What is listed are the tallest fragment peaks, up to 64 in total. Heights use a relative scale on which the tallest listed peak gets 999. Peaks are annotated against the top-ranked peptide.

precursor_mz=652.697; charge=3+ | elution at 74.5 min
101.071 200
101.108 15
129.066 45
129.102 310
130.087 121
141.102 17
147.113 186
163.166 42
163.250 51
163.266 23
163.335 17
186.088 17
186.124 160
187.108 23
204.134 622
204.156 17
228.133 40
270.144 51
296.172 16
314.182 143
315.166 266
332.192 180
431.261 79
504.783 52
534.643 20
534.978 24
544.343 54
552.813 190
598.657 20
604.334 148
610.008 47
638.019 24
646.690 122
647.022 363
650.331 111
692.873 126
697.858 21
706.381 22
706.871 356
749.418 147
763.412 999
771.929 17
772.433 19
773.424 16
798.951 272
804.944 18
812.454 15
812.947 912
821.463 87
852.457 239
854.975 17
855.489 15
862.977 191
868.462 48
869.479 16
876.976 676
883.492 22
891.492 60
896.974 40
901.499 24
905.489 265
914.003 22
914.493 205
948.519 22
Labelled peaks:
| m/z | ion |
|---|---|
| 101.071 | a2 |
| 101.108 | K immonium |
| 129.066 | b2 |
| 129.102 | y1-H2O |
| 130.087 | y1-NH3 |
| 147.113 | y1 |
| 186.088 | int(QG) |
| 186.124 | y2-H2O |
| 187.108 | y2-NH3 |
| 204.134 | y2 |
| 228.133 | int(VQ) |
| 314.182 | y3-H2O |
| 315.166 | y3-NH3 |
| 332.192 | y3 |
| 431.261 | y4 |
| 504.783 | b9++ |
| 544.343 | y5 |
| 552.813 | y10++ |
| 610.008 | y16+++ |
| 646.690 | precursor-H2O+++ |
| 647.022 | precursor-NH3+++ |
| 650.331 | b12++ |
| 697.858 | b13-H2O++ |
| 706.871 | b13++ |
| 763.412 | b14++ |
| 812.947 | b15++ |
| 852.457 | b8 |
| 868.462 | b16-NH3++ |
| 876.976 | b16++ |
| 896.974 | b17-NH3++ |
| 905.489 | b17++ |
| 948.519 | y9 |
Top candidate: GAPERILDRCSTILVQGK
Conf.: confident, 99%
Mods: none
Theoretical neutral mass: 1955.0622 Da
Backbone bonds with an ion: 9 of 17
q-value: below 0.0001
Protein match: Sodium/potassium-transporting ATPase subunit alpha-2 (Atp1a2, Q6PIE5)
Protein's organism: Mus musculus
Precursor neutral mass: 1955.069 Da

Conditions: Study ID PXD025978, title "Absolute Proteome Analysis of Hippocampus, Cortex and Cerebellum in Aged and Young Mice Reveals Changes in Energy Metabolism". The sample originates from Mus musculus. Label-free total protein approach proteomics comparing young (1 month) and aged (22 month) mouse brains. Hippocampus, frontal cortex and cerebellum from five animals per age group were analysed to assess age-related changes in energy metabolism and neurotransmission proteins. Sample conditions: strain: C57BL/10J; extract: SDS lysate, MED FASP LysC and trypsin digest. Proteolysis: trypsin. Acquisition: HCD on Q Exactive HF.